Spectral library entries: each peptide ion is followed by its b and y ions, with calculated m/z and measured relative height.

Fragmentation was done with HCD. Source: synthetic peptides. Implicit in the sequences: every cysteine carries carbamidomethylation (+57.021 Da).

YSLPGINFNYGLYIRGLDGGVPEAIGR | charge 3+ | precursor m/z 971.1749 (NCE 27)
175.119, 4 "y1" | 232.140, 2 "y2" | 251.103, 35 "b2"
321.682, 5 "y6^2" | 345.224, 1 "y3" | 364.187, 4 "b3"
416.262, 6 "y4" | 461.239, 2 "b4" | 518.261, 6 "b5"
631.345, 8 "b6" | 642.357, 14 "y6" | 648.855, 9 "y13^2"
705.397, 6 "y14^2" | 745.388, 3 "b7" | 786.928, 9 "y15^2"
843.470, 4 "y16^2" | 855.468, 38 "y9" | 871.981, 28 "y17^2"
892.456, 2 "b8" | 953.513, 17 "y18^2" | 970.495, 5 "y10"
971.515, 100 "b17^2" | 1010.534, 23 "y19^2" | 1084.068, 18 "y20^2"
1140.601, 4 "y12" | 1141.090, 37 "y21^2" | 1197.632, 5 "y22^2"
1226.143, 14 "y23^2" | 1274.669, 52 "y24^2"

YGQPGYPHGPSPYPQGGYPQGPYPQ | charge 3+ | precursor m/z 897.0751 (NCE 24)
147.076, 9 "y1" | 244.129, 100 "y2" | 349.151, 5 "b3"
407.193, 4 "y3" | 503.225, 4 "b5" | 504.245, 2 "y4"
561.267, 6 "y5" | 666.288, 3 "b6" | 701.315, 2 "b13^2"
763.341, 2 "b7" | 786.378, 10 "y7" | 870.892, 2 "b17^2"
952.424, 8 "b18^2" | 1063.484, 2 "y10" | 1064.979, 8 "b20^2"
1093.490, 7 "b21^2" | 1094.000, 7 "y20^2" | 1141.506, 2 "b11"
1142.016, 3 "b22^2" | 1171.037, 4 "y22^2" | 1223.548, 31 "b23^2"
1238.559, 2 "b12" | 1288.596, 2 "y12" | 1401.622, 8 "b13"
1683.755, 1 "b16" | 1903.840, 4 "b18"

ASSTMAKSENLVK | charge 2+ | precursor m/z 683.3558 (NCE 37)
147.113, 100 "y1" | 159.076, 53 "b2" | 246.181, 57 "y2"
347.156, 7 "b4" | 359.265, 7 "y3" | 444.761, 6 "y8^2"
473.308, 22 "y4" | 478.197, 12 "b5" | 549.234, 13 "b6"
560.805, 7 "y10^2" | 602.351, 14 "y5" | 604.321, 9 "y11^2"
647.837, 10 "y12^2" | 677.329, 7 "b7" | 689.383, 65 "y6"
764.361, 10 "b8" | 817.478, 61 "y7" | 888.515, 76 "y8"
893.403, 14 "b9" | 1007.446, 56 "b10" | 1019.555, 33 "y9"
1207.635, 13 "y11"

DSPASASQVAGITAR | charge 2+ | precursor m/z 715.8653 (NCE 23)
175.119, 2 "y1" | 203.066, 1 "b2" | 246.156, 3 "y2"
300.119, 2 "b3" | 347.204, 19 "y3" | 371.156, 9 "b4"
458.188, 5 "b5" | 460.288, 3 "y4" | 517.309, 18 "y5"
529.225, 6 "b6" | 530.791, 1 "y11^2" | 588.346, 20 "y6"
614.836, 100 "y13^2" | 616.257, 4 "b7" | 658.352, 2 "y14^2"
687.415, 13 "y7" | 744.316, 4 "b8" | 815.473, 9 "y8"
843.384, 9 "b9" | 902.505, 26 "y9" | 914.421, 7 "b10"
971.443, 2 "b11" | 973.543, 15 "y10" | 1060.575, 16 "y11"
1084.527, 6 "b12" | 1131.612, 4 "y12" | 1185.575, 1 "b13"
1228.664, 2 "y13" | 1256.612, 1 "b14"

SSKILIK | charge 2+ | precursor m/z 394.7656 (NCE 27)
147.113, 100 "y1" | 175.071, 26 "b2" | 260.197, 27 "y2"
303.166, 12 "b3" | 307.734, 21 "y5^2" | 351.250, 48 "y6^2"
373.281, 19 "y3" | 416.250, 34 "b4" | 486.365, 45 "y4"
529.334, 61 "b5" | 614.460, 50 "y5" | 642.419, 28 "b6"
701.492, 14 "y6"

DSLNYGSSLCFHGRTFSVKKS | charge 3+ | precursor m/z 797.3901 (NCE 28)
106.050, 3 "y1" | 203.066, 13 "b2" | 234.145, 12 "y2"
316.150, 9 "b3" | 362.240, 5 "y3" | 430.193, 17 "b4"
548.340, 2 "y5" | 593.257, 12 "b5" | 647.357, 3 "y11^2"
727.372, 8 "y12^2" | 783.914, 9 "y13^2" | 827.430, 14 "y14^2"
870.946, 17 "y15^2" | 899.457, 100 "y16^2" | 980.989, 51 "y17^2"
1038.010, 49 "y18^2" | 1094.552, 5 "y19^2"

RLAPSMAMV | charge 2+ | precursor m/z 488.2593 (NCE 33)
118.086, 14 "y1" | 249.127, 19 "y2" | 263.161, 1 "b5^2"
270.192, 1 "b2" | 328.681, 1 "b6^2" | 341.230, 4 "b3"
364.200, 1 "b7^2" | 429.720, 1 "b8^2" | 438.282, 1 "b4"
525.314, 22 "b5" | 635.289, 1 "y6" | 656.355, 58 "b6"
727.392, 100 "b7" | 858.432, 20 "b8"

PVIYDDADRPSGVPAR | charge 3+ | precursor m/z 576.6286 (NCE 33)
175.119, 12 "y1" | 197.128, 42 "b2" | 310.213, 6 "b3"
343.209, 3 "y3" | 420.246, 20 "y8^2" | 499.299, 1 "y5"
513.278, 15 "y10^2" | 570.791, 15 "y11^2" | 586.331, 1 "y6"
628.305, 20 "y12^2" | 643.804, 2 "b12^2" | 683.383, 8 "y7"
709.837, 59 "y13^2" | 766.379, 100 "y14^2" | 815.913, 26 "y15^2"

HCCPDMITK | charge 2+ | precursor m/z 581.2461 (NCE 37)
147.113, 49 "y1" | 248.160, 82 "y2" | 278.094, 2 "b4^2"
298.097, 68 "b2" | 304.160, 2 "y5^2" | 335.607, 17 "b5^2"
361.245, 12 "y3" | 458.127, 43 "b3" | 492.285, 18 "y4"
508.193, 2 "b8^2" | 607.312, 3 "y5" | 670.207, 100 "b5"
704.365, 23 "y6" | 801.248, 81 "b6" | 864.395, 16 "y7"
914.332, 15 "b7" | 1024.426, 23 "y8"

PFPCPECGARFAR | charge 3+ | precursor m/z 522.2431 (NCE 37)
175.119, 17 "y1" | 245.128, 10 "b2" | 393.224, 2 "y3"
419.211, 16 "y7^2" | 483.732, 3 "y8^2" | 532.259, 99 "y9^2"
612.274, 49 "y10^2" | 660.800, 100 "y11^2" | 734.335, 9 "y12^2"
1063.510, 8 "y9"

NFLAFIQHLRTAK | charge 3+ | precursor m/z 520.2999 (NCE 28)
147.113, 10 "y1" | 262.119, 14 "b2" | 375.203, 9 "b3"
427.254, 2 "y7^2" | 475.299, 2 "y4" | 483.796, 7 "y8^2"
486.259, 1 "b8^2" | 557.330, 24 "y9^2" | 592.849, 68 "y10^2"
649.391, 100 "y11^2" | 722.925, 6 "y12^2" | 725.442, 5 "y6"
853.500, 2 "y7"

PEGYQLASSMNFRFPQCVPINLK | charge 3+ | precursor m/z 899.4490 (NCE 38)
147.113, 49 "y1" | 227.103, 95 "b2" | 260.197, 35 "y2"
284.124, 100 "b3" | 374.240, 55 "y3" | 447.187, 33 "b4"
487.324, 9 "y4" | 575.246, 23 "b5" | 584.377, 92 "y5"
688.330, 15 "b6" | 969.490, 11 "y16^2" | 1005.008, 15 "y17^2"

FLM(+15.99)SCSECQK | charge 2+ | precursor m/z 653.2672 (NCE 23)
147.113, 8 "y1" | 261.160, 34 "b2" | 275.171, 5 "y2"
406.157, 1 "y6^2" | 408.195, 27 "b3" | 435.202, 14 "y3"
495.227, 6 "b4" | 523.191, 100 "y8^2" | 564.245, 9 "y4"
579.733, 33 "y9^2" | 651.277, 26 "y5" | 655.258, 6 "b5"
742.290, 2 "b6" | 811.307, 21 "y6" | 871.332, 4 "b7"
898.339, 79 "y7" | 1031.363, 3 "b8" | 1045.375, 78 "y8"
1158.459, 3 "y9" | 1159.422, 5 "b9"